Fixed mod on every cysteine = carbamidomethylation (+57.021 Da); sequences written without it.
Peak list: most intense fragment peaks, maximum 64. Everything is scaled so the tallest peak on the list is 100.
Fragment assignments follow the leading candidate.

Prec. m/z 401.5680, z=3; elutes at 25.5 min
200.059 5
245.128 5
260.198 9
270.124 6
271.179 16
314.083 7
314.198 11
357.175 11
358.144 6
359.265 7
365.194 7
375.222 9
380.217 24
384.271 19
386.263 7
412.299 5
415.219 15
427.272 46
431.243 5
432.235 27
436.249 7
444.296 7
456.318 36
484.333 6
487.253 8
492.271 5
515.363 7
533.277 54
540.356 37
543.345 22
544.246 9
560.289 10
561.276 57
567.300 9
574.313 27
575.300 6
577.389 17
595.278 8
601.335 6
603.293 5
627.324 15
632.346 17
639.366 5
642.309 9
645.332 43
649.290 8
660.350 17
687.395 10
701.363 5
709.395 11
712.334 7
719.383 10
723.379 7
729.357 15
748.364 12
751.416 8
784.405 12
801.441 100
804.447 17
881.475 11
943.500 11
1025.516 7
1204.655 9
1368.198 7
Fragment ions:
260.198	y2
359.265	y3
456.318	y4
543.345	y5
432.235	b3
561.276	b4
660.350	b5
943.500	b8
544.246	b4-NH3
357.175	internal QEV
Peptide call: FRQEVSPVIK (0.99)
Modified residues: none; Mass error: +0.2 ppm; Backbone bonds with an ion: 6 of 9; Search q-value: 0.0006; Observed mass: 1201.682 Da; Order taken from the database: F1-Q3, I9-K10

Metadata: Protein cleavage by trypsin. The peptides were measured on timsTOF Pro.